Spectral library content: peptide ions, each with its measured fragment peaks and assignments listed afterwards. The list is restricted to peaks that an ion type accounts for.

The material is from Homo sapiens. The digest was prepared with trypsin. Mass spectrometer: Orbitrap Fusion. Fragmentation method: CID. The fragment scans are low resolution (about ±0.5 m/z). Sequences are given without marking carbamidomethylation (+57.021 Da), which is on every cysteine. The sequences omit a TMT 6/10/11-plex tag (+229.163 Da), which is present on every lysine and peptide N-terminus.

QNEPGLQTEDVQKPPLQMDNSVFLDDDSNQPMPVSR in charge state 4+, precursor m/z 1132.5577
458.31 7 y4
459.38 2 y4 iso1
601.39 2 b3
686.35 16 y6
687.27 5 y6 iso1
814.64 3 y7
964.00 100 b13^2+
1181.46 3 b17^2+
1360.61 3 y12
1361.57 5 b20^2+
1454.19 3 b22^2+
1527.74 2 b23^2+
1620.77 3 y14
1621.68 2 y14 iso1
Certainty: 99%

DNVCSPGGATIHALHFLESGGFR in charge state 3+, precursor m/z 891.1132
459.27 6 b2
523.29 27 y5
558.26 11 b3
642.58 13 b11-H2O^2+
652.34 17 y6
686.08 35 y12^2+
719.73 48 b12^2+
742.76 10 y13^2+
755.64 100 b13^2+
765.46 29 y7
766.56 8 y7 iso1
793.28 8 y14^2+
805.45 30 b5
806.50 7 b5 iso1
812.22 70 b14^2+
880.42 13 b15^2+
912.47 47 y8
913.49 25 y8 iso1
934.40 19 y18^2+
954.32 26 b16^2+
1010.49 11 b17^2+
1016.53 6 b8
1049.54 84 y9
1057.92 11 y20^2+
1075.03 19 b18^2+
1087.53 11 b9
1162.65 52 y10
1163.71 37 y10 iso1
1170.55 13 b10-H2O
1188.59 18 b10
1189.78 12 b10 iso1
1233.66 47 y11
1234.67 30 y11 iso1
1249.01 8 b22^2+
1283.65 13 b11-H2O
1301.66 40 b11
1302.60 19 b11 iso1
1370.73 34 y12
Certainty: 99%